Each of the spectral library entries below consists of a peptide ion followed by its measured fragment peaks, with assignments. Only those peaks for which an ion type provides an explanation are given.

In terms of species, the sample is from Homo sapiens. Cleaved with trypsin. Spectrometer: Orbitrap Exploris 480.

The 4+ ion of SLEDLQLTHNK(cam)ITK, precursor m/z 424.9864
110.072 (12.3) = imm. H
147.113 (14.5) = y1
173.128 (100.0) = a2
201.123 (33.9) = b2
217.083 (2.8) = int(ED-CO)
227.067 (5.0) = int(ED-H2O)
230.150 (3.3) = y2-H2O
239.115 (4.0) = int(TH)
242.150 (6.8) = int(LQ)
245.077 (7.2) = int(ED)
248.161 (15.1) = y2
300.167 (2.5) = int(NK(cam))
330.167 (3.2) = b3
357.174 (3.2) = int(DLQ)
361.244 (2.5) = y3
399.235 (21.1) = y6++
445.192 (8.1) = b4
449.759 (26.5) = y7++
497.295 (4.9) = y8-H2O++
506.301 (26.1) = y8++
546.361 (4.3) = y4
561.817 (44.5) = y9-NH3++
570.330 (4.7) = y9++
626.872 (4.8) = y10++
660.404 (14.6) = y5
797.464 (9.8) = y6
898.512 (9.6) = y7
1011.595 (3.5) = y8
Confidence: 0.90

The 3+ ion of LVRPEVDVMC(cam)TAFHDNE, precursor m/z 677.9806
110.072 (19.4) = imm. H
120.081 (28.7) = imm. F
133.043 (10.9) = imm. C(cam)
253.093 (5.5) = int(HD)
285.135 (3.9) = int(FH)
292.078 (1.4) = int(MC(cam))
369.261 (5.8) = b3
400.162 (3.2) = int(FHD)
405.227 (7.5) = b7++
454.764 (4.7) = b8++
497.159 (2.8) = y4-NH3
514.189 (12.2) = y4
595.353 (8.6) = b5
644.227 (2.2) = y5-NH3
694.425 (4.5) = b6
715.270 (2.5) = y6-NH3
732.292 (7.5) = y6
791.441 (1.8) = b7-H2O
809.452 (100.0) = b7
816.323 (3.6) = y7-NH3
833.343 (10.0) = y7
908.521 (41.0) = b8
976.350 (5.7) = y8-NH3
993.378 (11.2) = y8
1011.567 (6.9) = a9
1039.563 (14.9) = b9
1124.412 (3.3) = y9
Confidence: 0.99

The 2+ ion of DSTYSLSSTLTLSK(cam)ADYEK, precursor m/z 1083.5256
130.087 (4.1) = y1-NH3
136.076 (26.8) = imm. Y
147.113 (6.8) = y1
173.128 (3.1) = int(SL-CO)
201.123 (5.0) = int(SL)
203.066 (4.1) = b2
237.124 (6.3) = int(TY-CO)
251.103 (5.3) = int(YS)
265.119 (5.8) = int(TY)
304.114 (14.4) = b3
334.140 (9.8) = int(STY-H2O)
352.150 (6.7) = int(STY)
449.171 (18.0) = b4-H2O
459.218 (4.5) = int(SK(cam)AD)
536.198 (16.5) = b5-H2O
625.283 (19.0) = y5
649.283 (10.9) = b6-H2O
667.294 (6.8) = b6
706.866 (2.9) = y12++
736.316 (7.8) = b7-H2O
754.325 (7.9) = b7
810.399 (20.1) = y6
850.441 (8.1) = y15++
879.421 (3.9) = y7-H2O
897.431 (55.1) = y7
924.395 (3.9) = b9-H2O
931.973 (6.1) = y16++
992.508 (2.9) = y8-H2O
1010.515 (30.9) = y8
1037.479 (3.5) = b10-H2O
1074.520 (5.3) = precursor-H2O++
1093.550 (4.9) = y9-H2O
1111.563 (61.3) = y9
1206.626 (3.7) = y10-H2O
1224.645 (36.5) = y10
1307.686 (3.6) = y11-H2O
1325.695 (37.1) = y11
1394.717 (6.0) = y12-H2O
1412.726 (56.3) = y12
1481.748 (10.9) = y13-H2O
1499.758 (100.0) = y13
1612.841 (28.4) = y14
1681.874 (5.5) = y15-H2O
1699.875 (33.0) = y15
1862.937 (3.4) = y16
Confidence: 0.90